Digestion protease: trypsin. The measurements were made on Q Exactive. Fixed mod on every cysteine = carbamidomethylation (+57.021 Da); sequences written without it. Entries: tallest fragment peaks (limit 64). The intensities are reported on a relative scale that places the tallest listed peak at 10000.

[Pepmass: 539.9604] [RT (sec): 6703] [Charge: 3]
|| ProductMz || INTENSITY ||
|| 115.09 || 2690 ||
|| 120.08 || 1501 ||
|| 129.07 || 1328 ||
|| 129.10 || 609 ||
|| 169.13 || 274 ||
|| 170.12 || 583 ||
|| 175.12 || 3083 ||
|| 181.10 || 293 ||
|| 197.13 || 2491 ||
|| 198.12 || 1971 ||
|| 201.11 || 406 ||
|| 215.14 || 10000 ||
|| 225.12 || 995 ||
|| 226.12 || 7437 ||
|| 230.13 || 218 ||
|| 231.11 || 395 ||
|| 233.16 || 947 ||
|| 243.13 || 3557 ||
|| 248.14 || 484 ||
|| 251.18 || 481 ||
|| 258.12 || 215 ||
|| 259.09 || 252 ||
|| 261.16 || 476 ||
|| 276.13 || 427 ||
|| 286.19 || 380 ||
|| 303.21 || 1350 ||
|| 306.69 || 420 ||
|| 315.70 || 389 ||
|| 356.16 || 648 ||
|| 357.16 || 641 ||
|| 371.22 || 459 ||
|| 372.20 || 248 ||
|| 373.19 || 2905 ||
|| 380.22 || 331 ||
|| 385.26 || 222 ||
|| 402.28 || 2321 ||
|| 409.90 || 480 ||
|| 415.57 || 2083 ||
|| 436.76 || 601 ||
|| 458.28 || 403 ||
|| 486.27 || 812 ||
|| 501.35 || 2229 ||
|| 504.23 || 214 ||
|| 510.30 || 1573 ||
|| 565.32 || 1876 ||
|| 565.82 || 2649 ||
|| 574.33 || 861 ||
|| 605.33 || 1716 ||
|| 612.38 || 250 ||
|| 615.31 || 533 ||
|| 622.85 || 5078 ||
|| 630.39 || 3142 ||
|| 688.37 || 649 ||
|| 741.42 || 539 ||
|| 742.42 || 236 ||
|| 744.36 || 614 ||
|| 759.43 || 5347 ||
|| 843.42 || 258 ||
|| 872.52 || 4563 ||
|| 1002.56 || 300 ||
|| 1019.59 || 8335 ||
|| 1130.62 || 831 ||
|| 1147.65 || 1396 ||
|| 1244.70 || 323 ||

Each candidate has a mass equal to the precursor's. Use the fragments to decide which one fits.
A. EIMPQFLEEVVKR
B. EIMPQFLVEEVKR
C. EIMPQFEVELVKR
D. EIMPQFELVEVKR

Option A, EIMPQFLEEVVKR. Matched ions (b and y): 19 for A, 15 for B, 13 for C and 15 for D.

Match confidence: very strong
Fragment assignments: 175.12: y1, 303.21: y2, 402.28: y3, 501.35: y4, 251.18: y4^2, 630.39: y5, 315.70: y5^2, 759.43: y6, 380.22: y6^2, 872.52: y7, 436.76: y7^2, 1019.59: y8, 510.30: y8^2, 1147.65: y9, 574.33: y9^2, 1244.70: y10, 622.85: y10^2, 415.57: y10^3, 688.37: y11^2, 243.13: b2, 286.19: y2-NH3, 385.26: y3-NH3, 612.38: y5-H2O, 306.69: y5-H2O^2, 741.42: y6-H2O, 371.22: y6-H2O^2, 1002.56: y8-NH3, 1130.62: y9-NH3, 565.32: y9-H2O^2, 565.82: y9-NH3^2, 225.12: b2-H2O, 356.16: b3-H2O, 215.14: a2, 198.12: int PQ-CO, 226.12: int PQ, 233.16: int FL-CO, 248.14: int QF-CO, 259.09: int EE, 261.16: int FL, 276.13: int QF, 357.16: int MPQ, 373.19: int PQF, 486.27: int PQFL, 504.23: int MPQF, 615.31: int PQFLE, 744.36: int PQFLEE, 120.08: immonium F